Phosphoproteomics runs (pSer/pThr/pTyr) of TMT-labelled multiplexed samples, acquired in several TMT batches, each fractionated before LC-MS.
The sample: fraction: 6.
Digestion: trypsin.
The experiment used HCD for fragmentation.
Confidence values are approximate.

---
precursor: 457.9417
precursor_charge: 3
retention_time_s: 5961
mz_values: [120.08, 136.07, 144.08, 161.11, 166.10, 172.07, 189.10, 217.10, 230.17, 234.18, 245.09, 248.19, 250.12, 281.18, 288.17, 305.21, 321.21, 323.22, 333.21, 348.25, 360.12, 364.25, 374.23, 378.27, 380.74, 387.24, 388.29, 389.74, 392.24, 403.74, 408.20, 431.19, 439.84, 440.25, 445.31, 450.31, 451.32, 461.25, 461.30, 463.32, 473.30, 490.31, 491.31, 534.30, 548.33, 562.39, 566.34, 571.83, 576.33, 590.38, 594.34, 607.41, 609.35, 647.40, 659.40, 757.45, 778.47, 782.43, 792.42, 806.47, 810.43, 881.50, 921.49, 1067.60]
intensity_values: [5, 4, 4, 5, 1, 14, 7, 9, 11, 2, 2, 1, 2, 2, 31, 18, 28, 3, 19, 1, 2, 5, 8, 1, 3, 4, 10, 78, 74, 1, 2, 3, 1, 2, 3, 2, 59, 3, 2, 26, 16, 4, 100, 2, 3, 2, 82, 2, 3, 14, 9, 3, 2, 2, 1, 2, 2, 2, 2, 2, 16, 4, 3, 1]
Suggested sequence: [+304.2071]-SVVS[-18.0106]FDK[+304.2071] [fairly confident]
Modified residues: a TMTpro tag on the N-terminus, dehydration on S4 and a TMTpro tag on K7
Molecular formula: C51[13C]14H104N10[15N]4O17
Calculated monoisotopic mass: 1370.8055 Da
Error: -1.6 ppm
Bond coverage: 6 of 6
Measured neutral mass: 1370.803 Da
Order taken from the database: none
Annotated peaks: 491.31 b2, 566.34 y2, 392.24 b1, 451.32 y1, 463.32 a2, 305.21 tag ion, 473.30 b2-H2O, 590.38 b3, 217.10 int S[-18.0106]F, 189.10 int S[-18.0106]F-CO, 364.25 a1, 120.08 imm F, 881.50 y5, 548.33 y2-H2O, 431.19 int VS[-18.0106]FD, 921.49 b6, 782.43 y4, 778.47 a5, 562.39 a3, 806.47 b5, 659.40 b4